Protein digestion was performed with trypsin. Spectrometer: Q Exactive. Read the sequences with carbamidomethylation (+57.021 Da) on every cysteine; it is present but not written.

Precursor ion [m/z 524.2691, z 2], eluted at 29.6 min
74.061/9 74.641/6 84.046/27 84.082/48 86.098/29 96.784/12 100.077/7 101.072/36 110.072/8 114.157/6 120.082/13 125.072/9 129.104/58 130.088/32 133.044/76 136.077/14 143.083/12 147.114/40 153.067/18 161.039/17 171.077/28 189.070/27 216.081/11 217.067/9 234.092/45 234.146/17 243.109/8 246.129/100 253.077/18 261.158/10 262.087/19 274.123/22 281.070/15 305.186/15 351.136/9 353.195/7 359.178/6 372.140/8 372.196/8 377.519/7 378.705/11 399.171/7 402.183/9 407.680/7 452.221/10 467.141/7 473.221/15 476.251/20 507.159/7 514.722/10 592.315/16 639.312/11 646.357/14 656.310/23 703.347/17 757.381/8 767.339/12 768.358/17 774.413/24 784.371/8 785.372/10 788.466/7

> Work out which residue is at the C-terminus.
It is lysine (K).

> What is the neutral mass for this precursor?
In daltons, 1046.524, from (m/z − 1.00728) × 2.

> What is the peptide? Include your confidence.
CIQAVSQNK
How sure: firm
Could also be: nothing close

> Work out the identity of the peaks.
84.046 Imm-Q-NH3, 84.082 Imm-K-NH3, 86.098 Imm-L/I, 101.072 Imm-Q, 129.104 y1-H2O, 130.088 y1-NH3, 133.044 a1, 147.114 y1, 246.129 a2, 261.158 y2, 274.123 b2, 378.705 y7-H2O²⁺, 402.183 b3, 473.221 b4, 476.251 y4, 646.357 y6, 774.413 y7

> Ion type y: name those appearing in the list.
y1, y2, y4, y6 and y7.

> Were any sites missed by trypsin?
None.

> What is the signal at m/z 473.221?
For m/z 473.221, the assignment is b4: the first 4 residues (CIQA), charge 1+.